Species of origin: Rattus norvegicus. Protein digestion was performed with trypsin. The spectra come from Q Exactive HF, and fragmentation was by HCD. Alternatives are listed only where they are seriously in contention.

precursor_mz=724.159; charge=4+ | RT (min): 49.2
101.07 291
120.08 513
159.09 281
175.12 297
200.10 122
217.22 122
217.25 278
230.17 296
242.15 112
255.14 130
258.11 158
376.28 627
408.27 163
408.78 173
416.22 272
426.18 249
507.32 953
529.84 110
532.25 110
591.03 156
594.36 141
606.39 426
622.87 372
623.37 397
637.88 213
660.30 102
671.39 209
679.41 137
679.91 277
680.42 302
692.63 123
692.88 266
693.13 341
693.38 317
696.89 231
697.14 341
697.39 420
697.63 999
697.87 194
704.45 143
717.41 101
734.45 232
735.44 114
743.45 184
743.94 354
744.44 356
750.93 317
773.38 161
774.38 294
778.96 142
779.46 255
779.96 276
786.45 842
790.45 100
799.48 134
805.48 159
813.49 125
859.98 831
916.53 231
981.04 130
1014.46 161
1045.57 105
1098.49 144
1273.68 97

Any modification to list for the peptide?
Yes. Mods: a TMT 6/10/11-plex tag on the N-terminus, a TMT 6/10/11-plex tag on K3 and a TMT 6/10/11-plex tag on K20.

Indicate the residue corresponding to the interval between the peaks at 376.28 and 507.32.
Gap 131.04: methionine (M), residue mass 131.04.

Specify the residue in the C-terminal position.
The residue is lysine (K).

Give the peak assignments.
imm Q at 101.07, imm F at 120.08, tag ion at 230.17, y1 at 376.28, y2 at 507.32, y3 at 606.39, b8++ at 637.88, y10++ at 697.39, y4-NH3 at 717.41, y4 at 734.45, b10++ at 750.93, b11++ at 786.45, y5 at 805.48, b12++ at 859.98, b13++ at 916.53

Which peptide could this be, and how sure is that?
[+229.1629]-TLK[+229.1629]PGTMSPEAFLQEAQVMK[+229.1629]
Posterior probability: 99%